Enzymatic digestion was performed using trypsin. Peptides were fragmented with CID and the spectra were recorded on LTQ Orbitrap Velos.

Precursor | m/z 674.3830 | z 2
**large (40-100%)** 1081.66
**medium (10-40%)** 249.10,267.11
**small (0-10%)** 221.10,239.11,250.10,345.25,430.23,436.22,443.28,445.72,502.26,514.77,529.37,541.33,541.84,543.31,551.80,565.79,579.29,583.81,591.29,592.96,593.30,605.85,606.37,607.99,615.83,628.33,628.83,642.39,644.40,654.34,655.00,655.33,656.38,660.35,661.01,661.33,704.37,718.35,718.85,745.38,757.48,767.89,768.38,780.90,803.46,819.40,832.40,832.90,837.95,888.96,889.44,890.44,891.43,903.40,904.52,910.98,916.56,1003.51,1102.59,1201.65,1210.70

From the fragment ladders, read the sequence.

The precursor sits at m/z 674.3830 with charge 2+, so the neutral mass is 1346.751 Da.

y-ion ladder, read starting at the C-terminus, from H2O plus a proton (19.018):
y 345.25: +326.23 = residues left unassigned
y 529.37: +184.12 = a gap (could be A + L/I, in either order)
y 644.40: +115.03 = D
y 757.48: +113.08 = L/I
y 1081.66: +324.18 = residues left unassigned
y 1210.70: +129.04 = E
From the final y ion to the whole peptide (MH+): 137.06 = H

b ladder from the N-terminus, baseline proton = 1.007:
b2 267.11: +266.10 = a gap (could be E + H, in either order)
b 591.29: +324.18 = residues left unassigned
b 704.37: +113.08 = L/I
b 819.40: +115.03 = D
b 890.44: +71.04 = A
b 1003.51: +113.07 = L/I
b 1102.59: +99.08 = V
b 1201.65: +99.06 = V
What is left from the last b ion to MH+ less water: 128.10 = K

These steps get as far as HE[gap 324.18]LDALVVK, leaving the gaps open. Leu and Ile weigh the same, so both are written L.

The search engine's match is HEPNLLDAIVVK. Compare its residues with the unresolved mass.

324.18 Da is PNL, whose residues add up to 324.180.
Peptide mass: 1346.756 Da (calculated).

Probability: 99%
Fragment annotation: 345.25 [y3], 529.37 [y5], 644.40 [y6], 757.48 [y7], 1081.66 [y10], 541.33 [y10^2], 1210.70 [y11], 605.85 [y11^2], 267.11 [b2], 591.29 [b5], 704.37 [b6], 819.40 [b7], 890.44 [b8], 445.72 [b8^2], 1003.51 [b9], 502.26 [b9^2], 1102.59 [b10], 551.80 [b10^2], 1201.65 [b11], 249.10 [b2-18], 239.11 [a2], 541.84 [y10^2 13C]